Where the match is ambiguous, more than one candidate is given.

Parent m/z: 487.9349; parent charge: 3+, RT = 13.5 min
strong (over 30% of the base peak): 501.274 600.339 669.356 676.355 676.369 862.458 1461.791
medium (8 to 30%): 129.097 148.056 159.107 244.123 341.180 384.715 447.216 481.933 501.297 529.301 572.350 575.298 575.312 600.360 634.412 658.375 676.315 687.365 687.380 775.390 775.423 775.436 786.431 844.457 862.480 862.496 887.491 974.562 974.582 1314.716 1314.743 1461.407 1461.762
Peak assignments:
y1 +E	148.056
y4 +EGL	447.216
y5 +K	575.298
y6 +T	676.355
y7 +V	775.423
y8 +S	862.458
b5	501.274
b6 +V	600.339
b7 +S	687.365
b8 +V	786.431
b9 +T	887.491
b13	1314.716
y8-18	844.457
y10-17^2	529.301
b7-18	669.356
b8-18^2	384.715
a6	572.350
precursor-18^3	481.933
precursor	1461.791
Best hit: DGKSLVSVTKEGLE, 0.99
PTMs: none
Molecular formula: C62H108N16O24
Calculated monoisotopic mass: 1460.7722 Da
Matched intensity: 57%
Bonds covered: 7 of 13
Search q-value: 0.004
Stretches of unproven order: D1-L5, E11-L13

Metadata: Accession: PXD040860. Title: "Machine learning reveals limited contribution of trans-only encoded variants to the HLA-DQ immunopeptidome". Sample origin: Homo sapiens. The sample: run type: fraction series; strain: IHW09061; material: HLA-homozygous B lymphoblastoid cells; medium: RPMI with 15% fetal bovine serum and sodium pyruvate; extract: HLA-DQ-bound peptides (SPVL3 antibody affinity eluate); fraction: RP-HPLC fraction 19. Prep note: protease digestion skipped. Data were collected on TripleTOF 5600.